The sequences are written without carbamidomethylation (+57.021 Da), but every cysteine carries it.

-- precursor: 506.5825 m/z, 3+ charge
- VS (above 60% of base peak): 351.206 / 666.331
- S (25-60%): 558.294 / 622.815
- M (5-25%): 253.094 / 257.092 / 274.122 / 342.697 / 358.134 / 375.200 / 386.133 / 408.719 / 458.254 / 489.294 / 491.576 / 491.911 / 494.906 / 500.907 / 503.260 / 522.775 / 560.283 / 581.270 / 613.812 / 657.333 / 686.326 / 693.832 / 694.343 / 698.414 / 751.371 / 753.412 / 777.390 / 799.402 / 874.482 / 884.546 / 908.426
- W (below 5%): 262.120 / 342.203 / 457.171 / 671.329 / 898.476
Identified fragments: {"351.206": "y5^2", "408.719": "y6^2", "458.254": "y7^2", "522.775": "y8^2", "558.294": "y9^2", "622.815": "y10^2", "666.331": "y11^2", "274.122": "b2", "342.203": "y5-H2O^2", "342.697": "y5-NH3^2", "799.402": "y6-NH3", "898.476": "y7-NH3", "613.812": "y10-H2O^2", "500.907": "p-NH3^3"}
Interpretation: WSEAEVDQRLER - 99%
Modifications: none
Chemical formula: C64H100N20O23
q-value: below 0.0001
Precursor neutral mass: 1516.726 Da

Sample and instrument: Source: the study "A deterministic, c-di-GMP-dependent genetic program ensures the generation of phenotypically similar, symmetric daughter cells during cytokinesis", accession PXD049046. The sample was taken from Myxococcus xanthus. Experimental condition: material: cells; treatment: biotin 100 µM and cephalexin 35 µg/ml; time: 4 h; medium: 1% CTT liquid medium; extract: streptavidin enrichment of biotinylated proteins, on-bead tryptic digest. The enzyme used for digestion was trypsin. Spectra from Orbitrap Exploris 480, fragmentation method HCD.